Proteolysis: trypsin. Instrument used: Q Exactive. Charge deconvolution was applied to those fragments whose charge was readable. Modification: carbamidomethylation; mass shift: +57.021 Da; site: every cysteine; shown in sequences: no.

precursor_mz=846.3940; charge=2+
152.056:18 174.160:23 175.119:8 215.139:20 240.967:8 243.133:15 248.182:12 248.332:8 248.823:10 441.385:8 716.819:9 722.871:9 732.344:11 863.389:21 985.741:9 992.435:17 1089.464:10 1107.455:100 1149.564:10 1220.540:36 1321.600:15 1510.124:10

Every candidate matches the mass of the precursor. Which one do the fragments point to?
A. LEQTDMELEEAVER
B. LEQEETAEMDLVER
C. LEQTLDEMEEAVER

Option C: LEQTLDEMEEAVER. The b and y ion matches total 6 for A, 3 for B and 9 for C.

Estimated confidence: secure, 99%
Peak assignments: y1 = 175.12, a2 = 215.14, b2 = 243.13, y12-17^2 = 716.82, y6 = 732.34, y7 = 863.39, y8 = 992.44, b9 = 1089.46, y9 = 1107.46, y10 = 1220.54, y11 = 1321.60